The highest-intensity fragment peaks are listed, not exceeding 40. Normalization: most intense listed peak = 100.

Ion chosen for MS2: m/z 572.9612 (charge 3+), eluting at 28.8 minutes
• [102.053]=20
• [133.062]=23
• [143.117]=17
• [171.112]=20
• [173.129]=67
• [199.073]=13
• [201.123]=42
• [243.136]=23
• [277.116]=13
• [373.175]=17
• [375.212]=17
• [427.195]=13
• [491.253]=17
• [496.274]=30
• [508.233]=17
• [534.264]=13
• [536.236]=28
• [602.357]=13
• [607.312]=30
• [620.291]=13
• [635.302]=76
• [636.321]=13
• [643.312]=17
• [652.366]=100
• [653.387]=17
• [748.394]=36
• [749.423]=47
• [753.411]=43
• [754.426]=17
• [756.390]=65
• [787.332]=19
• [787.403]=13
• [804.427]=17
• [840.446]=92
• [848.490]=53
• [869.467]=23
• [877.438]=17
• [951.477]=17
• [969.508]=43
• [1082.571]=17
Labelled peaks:
496.274  y4+
652.366  y6+ +GV
753.411  y7+ +T
840.446  y8+ +S
969.508  y9+ +E
1082.571  y10+ +I
373.175  b4+
536.236  b5+ +Y
635.302  b6+ +V
748.394  b7+ +I
877.438  b8+ +E
951.477  y9-H2O+
607.312  a6+
243.136  IE internal
491.253  DYVI internal
Suggested sequence: TGVDYVIESTGVFTTK
ID confidence: firm
Alternatives: none in contention
Chemical formula: C77H121N17O27
Calculated monoisotopic mass: 1715.8618 Da
Error: -0.0 ppm
Explained intensity: 49%
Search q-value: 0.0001
Order not shown by the fragments: T1-D4, G11-V12, F13-K16

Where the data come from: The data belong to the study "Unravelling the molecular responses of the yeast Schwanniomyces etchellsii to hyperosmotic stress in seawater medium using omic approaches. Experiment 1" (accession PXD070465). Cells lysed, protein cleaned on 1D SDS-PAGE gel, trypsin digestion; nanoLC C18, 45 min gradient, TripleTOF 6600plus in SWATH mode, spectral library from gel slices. The sample: organism: Schwanniomyces etchellsii; strain: CECT 11406; material: yeast cells. Digestion enzyme: trypsin. Instrument used: TripleTOF 6600+.